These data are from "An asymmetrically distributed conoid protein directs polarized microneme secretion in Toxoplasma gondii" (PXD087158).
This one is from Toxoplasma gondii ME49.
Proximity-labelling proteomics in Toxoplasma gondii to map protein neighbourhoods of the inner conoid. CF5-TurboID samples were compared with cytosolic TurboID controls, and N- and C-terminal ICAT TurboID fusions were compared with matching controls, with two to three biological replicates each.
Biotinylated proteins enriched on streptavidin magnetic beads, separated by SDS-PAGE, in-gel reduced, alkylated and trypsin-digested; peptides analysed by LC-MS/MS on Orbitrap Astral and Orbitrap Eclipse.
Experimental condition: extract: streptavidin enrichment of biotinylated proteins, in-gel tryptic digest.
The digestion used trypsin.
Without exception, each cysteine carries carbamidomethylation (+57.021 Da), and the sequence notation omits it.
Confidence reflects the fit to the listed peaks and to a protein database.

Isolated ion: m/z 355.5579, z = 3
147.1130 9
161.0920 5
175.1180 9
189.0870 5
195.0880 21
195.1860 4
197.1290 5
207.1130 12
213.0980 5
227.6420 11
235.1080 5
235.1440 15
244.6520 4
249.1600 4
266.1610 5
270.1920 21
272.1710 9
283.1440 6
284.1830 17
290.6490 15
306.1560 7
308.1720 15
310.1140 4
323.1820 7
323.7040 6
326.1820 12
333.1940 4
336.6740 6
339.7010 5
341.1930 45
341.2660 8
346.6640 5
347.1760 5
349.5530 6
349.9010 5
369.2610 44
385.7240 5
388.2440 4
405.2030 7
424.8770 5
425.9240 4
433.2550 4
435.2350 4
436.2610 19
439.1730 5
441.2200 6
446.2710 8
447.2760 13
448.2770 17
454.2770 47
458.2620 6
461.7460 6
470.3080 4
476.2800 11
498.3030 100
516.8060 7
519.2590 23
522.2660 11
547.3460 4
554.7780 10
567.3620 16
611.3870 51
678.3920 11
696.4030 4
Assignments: 147.1130 y(1)+ +K | 341.1930 y(3)+ +GH | 454.2770 y(4)+ +L | 227.6420 y(4)++ | 567.3620 y(5)+ +L | 284.1830 y(5)++ | 696.4030 y(6)+ +E | 270.1920 b(2)+ +RL | 369.2610 b(3)+ +V | 498.3030 b(4)+ +E | 611.3870 b(5)+ +L | 266.1610 y(2)-H2O+ | 323.1820 y(3)-H2O+ | 678.3920 y(6)-H2O+ | 339.7010 y(6)-H2O++ | 446.2710 y(8)-NH3++ | 341.2660 a(3)+ | 470.3080 a(4)+ | 349.5530 p-H2O+++ | 195.0880 GH internal | 308.1720 LGH internal
Peptide call: RLVELLGHK (prob. 0.99)
Chemical formula: C48H85N15O12
Explained intensity: 58%
Species: Toxoplasma gondii
Neutral mass: 1063.652 Da
Residues the ladder does not order: R1-L2, G7-H8